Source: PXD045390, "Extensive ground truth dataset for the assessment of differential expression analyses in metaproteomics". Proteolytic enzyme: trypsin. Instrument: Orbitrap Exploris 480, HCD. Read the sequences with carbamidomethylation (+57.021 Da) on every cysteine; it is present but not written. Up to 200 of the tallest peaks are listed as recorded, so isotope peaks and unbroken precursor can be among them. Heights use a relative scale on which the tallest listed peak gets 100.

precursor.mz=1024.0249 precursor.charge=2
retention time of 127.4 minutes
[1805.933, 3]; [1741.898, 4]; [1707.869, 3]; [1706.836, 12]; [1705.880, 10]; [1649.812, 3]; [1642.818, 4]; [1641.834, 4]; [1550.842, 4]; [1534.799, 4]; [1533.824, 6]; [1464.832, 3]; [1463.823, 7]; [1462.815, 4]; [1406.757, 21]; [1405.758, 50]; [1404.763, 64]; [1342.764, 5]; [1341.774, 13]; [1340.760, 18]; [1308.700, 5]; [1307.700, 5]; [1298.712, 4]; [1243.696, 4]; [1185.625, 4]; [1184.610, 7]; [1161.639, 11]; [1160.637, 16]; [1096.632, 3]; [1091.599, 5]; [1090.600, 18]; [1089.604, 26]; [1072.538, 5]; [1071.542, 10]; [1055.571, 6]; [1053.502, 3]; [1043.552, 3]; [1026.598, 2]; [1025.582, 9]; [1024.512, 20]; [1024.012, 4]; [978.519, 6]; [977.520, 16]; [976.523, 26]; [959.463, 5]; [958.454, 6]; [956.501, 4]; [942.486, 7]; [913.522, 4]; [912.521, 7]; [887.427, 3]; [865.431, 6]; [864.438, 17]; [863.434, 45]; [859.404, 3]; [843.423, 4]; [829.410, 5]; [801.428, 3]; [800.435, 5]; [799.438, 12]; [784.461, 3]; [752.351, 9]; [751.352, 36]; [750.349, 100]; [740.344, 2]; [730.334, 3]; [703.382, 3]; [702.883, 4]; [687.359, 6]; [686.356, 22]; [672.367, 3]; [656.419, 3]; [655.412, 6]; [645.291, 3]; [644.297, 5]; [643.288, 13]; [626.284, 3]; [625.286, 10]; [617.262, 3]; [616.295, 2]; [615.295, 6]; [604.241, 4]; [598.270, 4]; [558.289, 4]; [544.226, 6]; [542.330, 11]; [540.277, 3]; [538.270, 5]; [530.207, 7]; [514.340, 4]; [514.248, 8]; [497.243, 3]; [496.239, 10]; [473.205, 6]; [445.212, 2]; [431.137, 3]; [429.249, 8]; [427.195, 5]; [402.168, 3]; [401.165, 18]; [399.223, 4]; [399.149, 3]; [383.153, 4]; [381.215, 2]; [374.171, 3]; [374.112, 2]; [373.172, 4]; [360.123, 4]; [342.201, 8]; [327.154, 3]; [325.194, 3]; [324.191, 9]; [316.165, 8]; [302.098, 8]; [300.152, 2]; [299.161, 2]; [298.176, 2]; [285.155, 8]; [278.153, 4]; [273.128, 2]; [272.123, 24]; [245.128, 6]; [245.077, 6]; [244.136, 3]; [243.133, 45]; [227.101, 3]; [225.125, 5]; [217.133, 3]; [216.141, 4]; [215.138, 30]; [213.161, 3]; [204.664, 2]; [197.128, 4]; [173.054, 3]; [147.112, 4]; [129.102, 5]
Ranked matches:
* EIVGDEPFALLLPDM(+15.99)IMK (confidence 0.95)
Modified residues: oxidation on M15 | Formula: C93H151N19O28S2 | Calculated mass: 2046.0417 Da | Precursor error: -3.2 ppm | Explained intensity: 79% | Neutral mass: 2046.035 Da | Stretches of unproven order: E1-I2, P13-D14, M15-I16
Interpreted peaks:
* 147.11 = y1 +K
* 278.15 = y2 +M
* 538.27 = y4 +M(+15.99)I
* 750.35 = y6 +PD
* 863.43 = y7 +L
* 976.52 = y8 +L
* 1089.60 = y9 +L
* 1160.64 = y10 +A
* 1307.70 = y11 +F
* 1404.76 = y12 +P
* 702.88 = y12(2+)
* 1533.82 = y13 +E
* 243.13 = b2 +EI
* 342.20 = b3 +V
* 399.22 = b4 +G
* 514.25 = b5 +D
* 643.29 = b6 +E
* 740.34 = b7 +P
* 887.43 = b8 +F
* 958.45 = b9 +A
* 1071.54 = b10 +L
* 1184.61 = b11 +L
* 129.10 = y1-18
* 686.36 = y6-64
* 799.44 = y7-64
* 912.52 = y8-64
* 1340.76 = y12-64
* 225.13 = b2-18
* 324.19 = b3-18
* 381.22 = b4-18
* 496.24 = b5-18
* 625.29 = b6-18
* 215.14 = a2
* 615.30 = a6
* 173.05 = int GD
* 213.16 = int IV
* 217.13 = int PF-28
* 227.10 = int EP
* 245.08 = int DE
* 245.13 = int PF
* 272.12 = int VGD
* 302.10 = int GDE
* 316.17 = int PFA
* 360.12 = int PDM(+15.99)
* 374.17 = int EPF
* 399.15 = int GDEP
* 401.17 = int VGDE
* 429.25 = int PFAL
* 473.21 = int LPDM(+15.99)
* 542.33 = int PFALL
* 604.24 = int PDM(+15.99)IM
* 655.41 = int PFALLL
* 216.14 = a2 13C
* 244.14 = b2 13C
* 273.13 = int VGD 13C
* 325.19 = b3-18 13C
* 402.17 = int VGDE 13C
* 497.24 = b5-18 13C
* 616.30 = a6 13C
* 626.28 = b6-18 13C
* 644.30 = b6 13C
* 656.42 = int PFALLL 13C
* 687.36 = y6-64 13C
* 703.38 = y12(2+) 13C
* 751.35 = y6 13C
* 752.35 = y6 13C2
* 800.44 = y7-64 13C
* 864.44 = y7 13C
* 913.52 = y8-64 13C
* 959.46 = b9 13C
* 977.52 = y8 13C
* 978.52 = y8 13C2
* 1072.54 = b10 13C
* 1090.60 = y9 13C
* 1091.60 = y9 13C2
* 1161.64 = y10 13C
* 1308.70 = y11 13C
* 1341.77 = y12-64 13C
* 1405.76 = y12 13C
* 1406.76 = y12 13C2